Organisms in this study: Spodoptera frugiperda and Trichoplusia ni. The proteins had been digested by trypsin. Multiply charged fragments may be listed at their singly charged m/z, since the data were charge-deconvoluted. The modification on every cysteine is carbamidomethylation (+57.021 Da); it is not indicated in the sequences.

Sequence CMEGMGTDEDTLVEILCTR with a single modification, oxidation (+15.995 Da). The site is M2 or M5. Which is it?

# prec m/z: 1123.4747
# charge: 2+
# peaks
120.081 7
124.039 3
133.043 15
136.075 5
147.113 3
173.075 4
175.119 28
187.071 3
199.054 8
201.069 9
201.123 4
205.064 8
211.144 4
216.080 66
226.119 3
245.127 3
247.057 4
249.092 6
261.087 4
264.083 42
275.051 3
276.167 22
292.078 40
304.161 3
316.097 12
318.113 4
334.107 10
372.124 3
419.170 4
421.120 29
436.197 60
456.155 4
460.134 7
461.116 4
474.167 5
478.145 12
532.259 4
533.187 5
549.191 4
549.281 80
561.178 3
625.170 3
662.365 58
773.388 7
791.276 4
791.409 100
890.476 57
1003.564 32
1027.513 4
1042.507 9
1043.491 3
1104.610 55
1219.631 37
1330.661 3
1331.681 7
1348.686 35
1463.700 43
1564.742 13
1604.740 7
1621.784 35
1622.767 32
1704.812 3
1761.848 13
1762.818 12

The modification is located at M5, i.e. CMEGM(ox)GTDEDTLVEILCTR. It is M5, and not M2, that fits b2 at 292.078, b3 at 421.120 and b4 at 478.145.

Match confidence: 99%
Peak labels: 175.119 y1, 276.167 y2, 436.197 y3, 549.281 y4, 662.365 y5, 791.409 y6, 890.476 y7, 1003.564 y8, 1104.610 y9, 1219.631 y10, 1348.686 y11, 1463.700 y12, 1564.742 y13, 1621.784 y14, 292.078 b2, 421.120 b3, 478.145 b4, 419.170 y3-NH3, 532.259 y4-NH3, 1330.661 y11-H2O, 1604.740 y14-NH3, 1704.812 y15-CH4SO, 460.134 b4-H2O, 561.178 b5-CH4SO, 133.043 a1, 264.083 a2, 187.071 EG internal, 205.064 GM(ox) internal, 316.097 EGM(ox)-H2O internal, 318.113 MEG internal, 334.107 EGM(ox) internal